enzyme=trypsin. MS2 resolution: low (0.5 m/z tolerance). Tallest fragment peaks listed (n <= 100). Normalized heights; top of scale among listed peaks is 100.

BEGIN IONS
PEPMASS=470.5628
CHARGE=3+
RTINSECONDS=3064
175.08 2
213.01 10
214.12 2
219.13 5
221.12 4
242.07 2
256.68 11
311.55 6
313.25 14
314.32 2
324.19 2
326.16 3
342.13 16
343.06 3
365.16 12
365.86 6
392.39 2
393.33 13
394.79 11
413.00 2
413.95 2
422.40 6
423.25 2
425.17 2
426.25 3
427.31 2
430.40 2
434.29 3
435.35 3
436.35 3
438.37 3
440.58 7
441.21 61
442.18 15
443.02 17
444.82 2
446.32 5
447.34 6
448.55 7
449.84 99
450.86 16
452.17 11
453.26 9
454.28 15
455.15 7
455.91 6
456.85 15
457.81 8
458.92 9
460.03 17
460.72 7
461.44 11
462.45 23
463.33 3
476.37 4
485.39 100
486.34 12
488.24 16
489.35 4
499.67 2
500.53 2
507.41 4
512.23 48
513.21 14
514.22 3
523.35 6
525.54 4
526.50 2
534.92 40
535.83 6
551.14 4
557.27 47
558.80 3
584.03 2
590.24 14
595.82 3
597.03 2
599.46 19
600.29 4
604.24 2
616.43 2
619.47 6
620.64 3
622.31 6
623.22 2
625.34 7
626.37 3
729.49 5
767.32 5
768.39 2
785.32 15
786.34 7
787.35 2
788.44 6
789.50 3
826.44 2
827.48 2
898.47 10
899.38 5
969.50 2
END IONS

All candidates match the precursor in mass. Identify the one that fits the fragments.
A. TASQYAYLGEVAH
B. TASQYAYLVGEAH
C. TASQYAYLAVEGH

Answer: C
b and y ions that find a matching peak: 14 for A, 13 for B and 17 for C.

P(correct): 0.99
Annotation:
213.01: y2
256.68: y5^2
313.25: y6^2
342.13: y3
393.33: b7^2
394.79: y7^2
441.21: y4
442.18: y4 iso1
449.84: b8^2
485.39: b9^2
512.23: y5
513.21: y5 iso1
534.92: b10^2
551.14: b5
590.24: b11-H2O^2
599.46: b11^2
622.31: b6
623.22: b6 iso1
625.34: y6
626.37: y6 iso1
785.32: b7
786.34: b7 iso1
788.44: y7
789.50: y7 iso1
898.47: b8
899.38: b8 iso1
969.50: b9